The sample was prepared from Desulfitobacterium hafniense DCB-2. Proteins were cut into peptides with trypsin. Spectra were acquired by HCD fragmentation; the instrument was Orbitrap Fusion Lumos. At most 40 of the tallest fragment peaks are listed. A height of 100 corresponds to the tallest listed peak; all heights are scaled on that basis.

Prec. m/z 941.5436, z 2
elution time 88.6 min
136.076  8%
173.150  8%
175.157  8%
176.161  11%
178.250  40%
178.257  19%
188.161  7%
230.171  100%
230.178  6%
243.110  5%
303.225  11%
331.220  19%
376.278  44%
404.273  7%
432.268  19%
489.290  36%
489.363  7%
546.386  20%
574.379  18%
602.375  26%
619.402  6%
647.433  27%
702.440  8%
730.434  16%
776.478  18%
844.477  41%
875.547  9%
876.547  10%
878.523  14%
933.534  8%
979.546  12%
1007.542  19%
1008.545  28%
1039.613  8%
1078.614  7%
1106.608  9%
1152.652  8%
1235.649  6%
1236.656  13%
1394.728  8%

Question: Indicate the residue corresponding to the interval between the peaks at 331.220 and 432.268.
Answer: Measured gap 101.048 versus residue mass 101.048: a match to threonine (T).

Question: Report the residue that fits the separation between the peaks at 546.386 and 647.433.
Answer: For a gap of 101.047, the match is threonine (T), with residue mass 101.048.

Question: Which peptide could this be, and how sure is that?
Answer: [+229.1629]-TTGLQNYVETGIK[+229.1629] (very high)

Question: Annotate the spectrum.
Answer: 376.278 y1 | 489.363 y2 | 546.386 y3 | 647.433 y4 | 776.478 y5 | 875.547 y6 | 1152.652 y8 | 331.220 b1 | 432.268 b2 | 489.290 b3 | 602.375 b4 | 730.434 b5 | 844.477 b6 | 1007.542 b7 | 1106.608 b8 | 1235.649 b9 | 303.225 a1 | 404.273 a2 | 574.379 a4 | 702.440 a5 | 979.546 a7 | 1078.614 a8 | 243.110 internal-QN | 136.076 imm(Y) | 230.171 cleaved tag | 876.547 y6 isotope

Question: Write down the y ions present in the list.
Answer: y1, y2, y3, y4, y5, y6 and y8.